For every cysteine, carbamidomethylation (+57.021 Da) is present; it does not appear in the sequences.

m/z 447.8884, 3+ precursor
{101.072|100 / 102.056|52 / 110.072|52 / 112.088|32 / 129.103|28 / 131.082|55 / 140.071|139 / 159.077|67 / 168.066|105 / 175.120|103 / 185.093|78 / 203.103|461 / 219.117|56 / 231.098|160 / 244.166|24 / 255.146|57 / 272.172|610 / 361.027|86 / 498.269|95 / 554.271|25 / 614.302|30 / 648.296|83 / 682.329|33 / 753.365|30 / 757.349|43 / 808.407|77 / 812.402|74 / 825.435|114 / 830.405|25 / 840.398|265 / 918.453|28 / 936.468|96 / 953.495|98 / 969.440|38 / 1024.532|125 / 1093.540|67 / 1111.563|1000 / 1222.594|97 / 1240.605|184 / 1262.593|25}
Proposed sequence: TESAQGNRPEPR, confident, 99%
Theoretical neutral mass: 1340.6433 Da
Bonds covered: 8 of 11
Source protein: Alkaline shock protein 23 (SRIMR7_31900, A0ABY3Z9P9)
Measured neutral mass: 1340.643 Da
Order taken from the database: G6-R8, P9-E10
Assignments:
ion	m/z
immonium Q	101.072
immonium E	102.056
immonium R-NH3	112.088
int(SA-CO)	131.082
int(SA)	159.077
y1	175.120
a2	203.103
b2	231.098
y2-NH3	255.146
y2	272.172
y4	498.269
y7-NH3	808.407
y7	825.435
y8-NH3	936.468
y8	953.495
y9	1024.532
y10	1111.563
y11-H2O	1222.594
y11	1240.605

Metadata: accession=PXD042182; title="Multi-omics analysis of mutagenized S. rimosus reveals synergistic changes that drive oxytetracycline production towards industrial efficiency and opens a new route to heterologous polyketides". Species sampled: Streptomyces rimosus subsp. rimosus. The sample: material: cells. The enzyme used for digestion was trypsin. Instrument used: Q Exactive HF. Note that fragments of known charge are reported as if singly charged.